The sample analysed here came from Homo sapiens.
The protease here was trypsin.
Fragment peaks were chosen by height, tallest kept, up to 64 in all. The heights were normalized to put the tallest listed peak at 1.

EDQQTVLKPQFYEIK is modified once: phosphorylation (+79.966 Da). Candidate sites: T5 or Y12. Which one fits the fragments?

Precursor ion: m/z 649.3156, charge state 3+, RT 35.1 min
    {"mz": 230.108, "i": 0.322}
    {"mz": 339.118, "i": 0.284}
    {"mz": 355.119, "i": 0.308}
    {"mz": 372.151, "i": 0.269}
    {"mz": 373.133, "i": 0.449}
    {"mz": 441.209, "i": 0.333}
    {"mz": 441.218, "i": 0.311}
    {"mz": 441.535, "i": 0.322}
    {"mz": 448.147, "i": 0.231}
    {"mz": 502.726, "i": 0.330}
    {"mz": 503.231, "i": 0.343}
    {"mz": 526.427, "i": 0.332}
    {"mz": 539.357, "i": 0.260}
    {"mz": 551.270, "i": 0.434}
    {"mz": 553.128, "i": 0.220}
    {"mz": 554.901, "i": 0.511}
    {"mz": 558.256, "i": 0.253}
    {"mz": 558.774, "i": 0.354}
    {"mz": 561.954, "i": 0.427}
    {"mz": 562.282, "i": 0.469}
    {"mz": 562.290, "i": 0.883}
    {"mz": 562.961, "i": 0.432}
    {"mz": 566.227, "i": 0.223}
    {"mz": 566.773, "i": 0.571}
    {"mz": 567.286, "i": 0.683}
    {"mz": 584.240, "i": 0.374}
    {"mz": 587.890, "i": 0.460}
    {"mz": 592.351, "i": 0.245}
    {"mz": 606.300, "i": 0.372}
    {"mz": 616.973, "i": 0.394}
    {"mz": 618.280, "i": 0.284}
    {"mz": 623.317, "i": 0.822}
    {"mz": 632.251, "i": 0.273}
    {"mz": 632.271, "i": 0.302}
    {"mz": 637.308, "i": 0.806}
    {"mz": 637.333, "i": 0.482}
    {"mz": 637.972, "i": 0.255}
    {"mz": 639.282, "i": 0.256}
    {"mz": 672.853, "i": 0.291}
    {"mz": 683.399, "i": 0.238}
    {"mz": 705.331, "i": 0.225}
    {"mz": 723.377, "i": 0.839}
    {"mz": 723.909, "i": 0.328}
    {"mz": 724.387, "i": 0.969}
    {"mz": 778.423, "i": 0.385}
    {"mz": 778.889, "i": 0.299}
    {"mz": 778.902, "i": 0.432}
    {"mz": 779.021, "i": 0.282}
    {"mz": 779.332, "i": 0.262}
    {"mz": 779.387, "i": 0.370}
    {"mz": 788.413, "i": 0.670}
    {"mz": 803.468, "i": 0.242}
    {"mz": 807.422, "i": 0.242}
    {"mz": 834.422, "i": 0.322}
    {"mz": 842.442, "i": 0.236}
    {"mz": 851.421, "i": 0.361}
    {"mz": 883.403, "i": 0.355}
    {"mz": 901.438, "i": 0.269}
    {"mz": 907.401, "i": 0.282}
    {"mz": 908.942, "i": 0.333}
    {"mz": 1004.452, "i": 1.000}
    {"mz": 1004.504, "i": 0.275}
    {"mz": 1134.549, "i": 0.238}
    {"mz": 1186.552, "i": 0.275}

Supporting ion data: y8++ at 566.773, y9++ at 623.317 and y4 at 632.271. Fit: Y12, not T5. Answer: Y12 (EDQQTVLKPQFY[Phospho]EIK).

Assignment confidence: 0.99
Marked peaks: y4 632.27; y5 +F 779.33; y6 +Q 907.40; y7 +P 1004.45; y7++ 502.73; y8++ +K 566.77; y9++ +L 623.32; y10++ +V 672.85; y11++ +T 723.38; y13++ +QQ 851.42; y14++ +D 908.94; y14+++ 606.30; b3 +EDQ 373.13; y8-NH3++ 558.26; y12-NH3++ 778.89; y13-H2O++ 842.44; b3-H2O 355.12; b5-H2O 584.24; DQQ internal 372.15; y7++ M+1 503.23